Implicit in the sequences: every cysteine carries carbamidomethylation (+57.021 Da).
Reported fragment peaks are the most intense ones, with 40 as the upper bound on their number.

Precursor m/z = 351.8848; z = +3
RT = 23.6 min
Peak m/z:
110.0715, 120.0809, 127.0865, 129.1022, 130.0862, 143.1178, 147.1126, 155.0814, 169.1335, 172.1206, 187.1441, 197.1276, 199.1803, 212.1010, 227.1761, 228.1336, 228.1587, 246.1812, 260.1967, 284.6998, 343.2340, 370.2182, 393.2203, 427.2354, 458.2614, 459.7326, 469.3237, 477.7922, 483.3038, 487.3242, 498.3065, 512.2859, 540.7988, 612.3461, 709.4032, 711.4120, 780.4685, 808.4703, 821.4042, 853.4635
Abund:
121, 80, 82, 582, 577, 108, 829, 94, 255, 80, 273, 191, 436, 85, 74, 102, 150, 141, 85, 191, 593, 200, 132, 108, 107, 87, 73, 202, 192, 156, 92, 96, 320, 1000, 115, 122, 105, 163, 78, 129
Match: VNRLIDPVK [99%]
Elemental formula: C47H84N14O13; Theoretical neutral mass: 1052.6342 Da; Intensity explained: 46%; Bond coverage: 7 of 8; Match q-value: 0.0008; Taxon: Mus musculus; Neutral mass: 1052.633 Da; Residues whose order the peaks leave open: N2-R3
Peak assignments: y1-H2O = 129.1022; y1-NH3 = 130.0862; y1 = 147.1126; y3++ = 172.1206; y2 = 246.1812; y3 = 343.2340; b3 = 370.2182; y4 = 458.2614; y8++ = 477.7922; b4 = 483.3038; internal RLID = 498.3065; b6 = 711.4120; a7 = 780.4685; b7 = 808.4703

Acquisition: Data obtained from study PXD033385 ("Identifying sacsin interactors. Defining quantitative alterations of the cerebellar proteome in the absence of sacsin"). Species in the dataset: Homo sapiens and Mus musculus. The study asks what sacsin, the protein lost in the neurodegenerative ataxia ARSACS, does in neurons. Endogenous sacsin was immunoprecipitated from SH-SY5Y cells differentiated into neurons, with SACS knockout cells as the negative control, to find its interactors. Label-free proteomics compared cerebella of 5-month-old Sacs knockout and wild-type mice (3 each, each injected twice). Conditions of this sample: strain: C57BL/6; material: cerebellum; genotype: wild type; extract: whole tissue lysate (8 M urea); method: Orbitrap Exploris 480. Protease for the digest: trypsin. Precursor fragmentation: HCD.